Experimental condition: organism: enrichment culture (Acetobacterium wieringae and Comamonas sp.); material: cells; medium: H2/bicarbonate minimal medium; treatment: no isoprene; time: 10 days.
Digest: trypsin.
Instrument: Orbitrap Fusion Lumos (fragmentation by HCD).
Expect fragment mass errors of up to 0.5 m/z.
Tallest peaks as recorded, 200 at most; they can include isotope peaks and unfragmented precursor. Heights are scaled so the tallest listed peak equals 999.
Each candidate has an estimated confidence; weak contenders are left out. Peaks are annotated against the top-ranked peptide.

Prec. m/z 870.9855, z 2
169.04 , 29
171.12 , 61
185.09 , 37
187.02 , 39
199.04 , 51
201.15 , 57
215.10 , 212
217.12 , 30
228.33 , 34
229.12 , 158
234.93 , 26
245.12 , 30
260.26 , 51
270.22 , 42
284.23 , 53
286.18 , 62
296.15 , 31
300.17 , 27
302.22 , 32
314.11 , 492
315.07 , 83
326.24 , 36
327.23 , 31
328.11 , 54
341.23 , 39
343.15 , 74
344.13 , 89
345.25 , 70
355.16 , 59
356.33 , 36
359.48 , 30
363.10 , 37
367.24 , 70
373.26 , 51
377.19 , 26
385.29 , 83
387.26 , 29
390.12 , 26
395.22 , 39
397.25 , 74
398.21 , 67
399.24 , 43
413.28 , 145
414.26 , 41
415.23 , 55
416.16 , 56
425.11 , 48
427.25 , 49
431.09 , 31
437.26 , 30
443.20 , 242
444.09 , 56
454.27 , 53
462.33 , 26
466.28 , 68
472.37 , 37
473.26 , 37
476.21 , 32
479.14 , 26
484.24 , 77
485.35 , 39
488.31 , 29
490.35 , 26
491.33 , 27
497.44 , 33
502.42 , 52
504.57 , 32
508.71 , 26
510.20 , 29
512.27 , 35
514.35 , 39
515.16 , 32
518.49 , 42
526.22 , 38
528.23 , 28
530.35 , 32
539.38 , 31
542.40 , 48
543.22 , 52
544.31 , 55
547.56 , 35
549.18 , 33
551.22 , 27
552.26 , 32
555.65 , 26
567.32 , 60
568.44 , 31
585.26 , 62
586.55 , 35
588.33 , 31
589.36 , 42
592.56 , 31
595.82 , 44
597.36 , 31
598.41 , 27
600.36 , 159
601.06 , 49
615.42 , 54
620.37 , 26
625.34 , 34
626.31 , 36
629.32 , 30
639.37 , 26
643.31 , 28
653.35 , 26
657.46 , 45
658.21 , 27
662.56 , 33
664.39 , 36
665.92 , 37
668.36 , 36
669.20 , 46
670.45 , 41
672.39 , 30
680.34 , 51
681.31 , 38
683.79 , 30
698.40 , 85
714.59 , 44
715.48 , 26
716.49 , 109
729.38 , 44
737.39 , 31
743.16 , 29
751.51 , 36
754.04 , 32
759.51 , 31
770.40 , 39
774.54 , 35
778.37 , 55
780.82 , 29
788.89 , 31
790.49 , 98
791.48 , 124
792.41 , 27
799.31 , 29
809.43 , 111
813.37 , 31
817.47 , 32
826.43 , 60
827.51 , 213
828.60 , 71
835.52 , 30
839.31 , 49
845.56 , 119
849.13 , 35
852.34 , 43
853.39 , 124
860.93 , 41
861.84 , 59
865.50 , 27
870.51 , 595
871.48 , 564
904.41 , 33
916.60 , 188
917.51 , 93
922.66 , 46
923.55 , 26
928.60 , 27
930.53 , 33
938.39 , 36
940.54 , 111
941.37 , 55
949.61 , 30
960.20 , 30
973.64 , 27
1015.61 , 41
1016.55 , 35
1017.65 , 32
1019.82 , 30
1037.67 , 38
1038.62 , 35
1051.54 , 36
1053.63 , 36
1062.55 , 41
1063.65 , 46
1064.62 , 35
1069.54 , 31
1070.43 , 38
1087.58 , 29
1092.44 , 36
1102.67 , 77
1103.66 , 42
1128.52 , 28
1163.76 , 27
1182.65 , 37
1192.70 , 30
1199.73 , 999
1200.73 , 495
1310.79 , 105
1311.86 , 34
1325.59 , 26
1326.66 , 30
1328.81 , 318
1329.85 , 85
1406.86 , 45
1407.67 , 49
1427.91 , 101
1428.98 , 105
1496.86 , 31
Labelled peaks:
215.10: b2
260.26: y2
286.18: a3
314.11: b3
373.26: y3
385.29: a4
395.22: b4-H2O
413.28: b4
414.26: b4 iso1
502.42: y4
514.35: a5
542.40: b5
600.36: y11++
615.42: y5
639.37: b6
698.40: a7
716.49: y6
827.51: y7-H2O
845.56: y7
916.60: y8
917.51: y8 iso1
1015.61: y9
1102.67: y10
1103.66: y10 iso1
1199.73: y11
1200.73: y11 iso1
1310.79: y12-H2O
1311.86: y12-H2O iso1
1328.81: y12
1329.85: y12 iso1
1427.91: y13
1428.98: y13 iso1
Proposed sequence: VDVVEPSVAETIEILK 99%
Theoretical neutral mass: 1739.9557 Da
Precursor mass error: +0.4 ppm
Bond coverage: 13 of 15
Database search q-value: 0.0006
Precursor neutral mass: 1739.956 Da